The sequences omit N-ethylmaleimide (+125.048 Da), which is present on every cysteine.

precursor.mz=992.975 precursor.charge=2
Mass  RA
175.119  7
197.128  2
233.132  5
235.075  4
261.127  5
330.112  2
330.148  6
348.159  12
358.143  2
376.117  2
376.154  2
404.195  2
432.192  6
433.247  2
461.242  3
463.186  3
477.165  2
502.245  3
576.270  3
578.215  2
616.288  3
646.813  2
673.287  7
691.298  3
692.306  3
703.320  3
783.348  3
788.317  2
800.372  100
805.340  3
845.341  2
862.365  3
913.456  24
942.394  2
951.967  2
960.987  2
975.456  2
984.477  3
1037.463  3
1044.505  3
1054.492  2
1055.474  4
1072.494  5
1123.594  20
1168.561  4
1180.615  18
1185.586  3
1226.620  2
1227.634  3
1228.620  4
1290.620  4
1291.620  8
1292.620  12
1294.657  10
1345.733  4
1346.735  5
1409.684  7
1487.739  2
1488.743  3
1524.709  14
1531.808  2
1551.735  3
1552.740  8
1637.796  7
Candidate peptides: {"ISM[+15.9949]IDDNGPILPSNCVR": 0.99}
Molecular formula: C83H137N23O29S2
Cleavages seen: 12 of 16
Precursor neutral mass: 1983.935 Da
Peak labels: 175.119 is y1, 233.132 is internal-M[+15.9949]I-CO, 235.075 is internal-SM[+15.9949], 261.127 is internal-M[+15.9949]I, 330.148 is b3-H2O, 348.159 is b3, 376.154 is internal-M[+15.9949]ID, 433.247 is a4, 461.242 is b4, 463.186 is internal-SM[+15.9949]ID, 502.245 is y3, 576.270 is b5, 616.288 is y4, 673.287 is b6-H2O, 691.298 is b6, 703.320 is y5, 783.348 is y6-NH3, 788.317 is b7-NH3, 800.372 is y6, 805.340 is b7, 845.341 is b8-NH3, 862.365 is b8, 913.456 is y7, 942.394 is b9-NH3, 1044.505 is a10, 1054.492 is b10-H2O, 1055.474 is b10-NH3, 1072.494 is b10, 1123.594 is y9, 1168.561 is b11-NH3, 1180.615 is y10, 1185.586 is b11, 1294.657 is y11, 1409.684 is y12, 1524.709 is y13, 1637.796 is y14

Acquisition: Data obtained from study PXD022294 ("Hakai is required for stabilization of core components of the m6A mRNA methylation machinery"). Species sampled: Drosophila melanogaster. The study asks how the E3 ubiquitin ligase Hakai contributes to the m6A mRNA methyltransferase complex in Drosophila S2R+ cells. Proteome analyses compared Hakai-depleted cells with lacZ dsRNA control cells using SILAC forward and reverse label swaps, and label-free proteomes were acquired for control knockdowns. The sample: strain: S2R+; material: cells; genotype: control knockdown (lacZ dsRNA). Peptides were produced with trypsin as the protease. Note that the data were acquired on Q Exactive Plus with HCD fragmentation.